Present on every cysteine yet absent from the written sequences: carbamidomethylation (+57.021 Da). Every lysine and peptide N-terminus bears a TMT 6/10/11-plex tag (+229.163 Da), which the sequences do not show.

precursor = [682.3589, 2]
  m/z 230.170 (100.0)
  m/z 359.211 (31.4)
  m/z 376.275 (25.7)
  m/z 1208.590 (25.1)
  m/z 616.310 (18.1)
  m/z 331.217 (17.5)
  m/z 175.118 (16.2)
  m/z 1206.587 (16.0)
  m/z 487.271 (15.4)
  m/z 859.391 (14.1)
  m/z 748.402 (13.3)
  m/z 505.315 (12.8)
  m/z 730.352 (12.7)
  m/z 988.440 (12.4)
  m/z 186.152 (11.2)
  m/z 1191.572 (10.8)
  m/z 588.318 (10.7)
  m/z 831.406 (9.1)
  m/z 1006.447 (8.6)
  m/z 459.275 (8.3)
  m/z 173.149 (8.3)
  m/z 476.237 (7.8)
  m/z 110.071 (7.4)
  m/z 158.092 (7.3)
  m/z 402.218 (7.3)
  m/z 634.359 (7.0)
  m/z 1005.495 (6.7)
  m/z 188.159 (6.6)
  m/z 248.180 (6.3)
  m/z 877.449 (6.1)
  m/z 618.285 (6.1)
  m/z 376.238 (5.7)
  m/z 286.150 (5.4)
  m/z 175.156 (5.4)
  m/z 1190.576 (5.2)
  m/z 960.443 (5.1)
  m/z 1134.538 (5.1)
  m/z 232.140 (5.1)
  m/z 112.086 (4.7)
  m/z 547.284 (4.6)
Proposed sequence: EQENEEK
ID confidence: high, 99%
Mass error: -0.0 ppm | Matched intensity: 64% | Taxon: Homo sapiens | Neutral mass: 1362.703 Da
Peak labels:
  230.170 whole tag
  331.217 a1
  359.211 b1
  376.275 y1
  459.275 a2
  487.271 b2
  505.315 y2
  588.318 a3
  616.310 b3
  634.359 y3
  730.352 b4
  748.402 y4
  831.406 a5
  859.391 b5
  877.449 y5
  960.443 a6
  988.440 b6
  1005.495 y6

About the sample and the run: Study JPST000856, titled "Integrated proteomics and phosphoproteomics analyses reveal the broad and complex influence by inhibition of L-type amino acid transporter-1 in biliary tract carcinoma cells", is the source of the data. Sample: Homo sapiens. Conditions of this sample: strain: KKU-055; material: biliary tract cancer cells; extract: whole proteome. Peptides were generated by digestion with trypsin. Spectra from Q Exactive.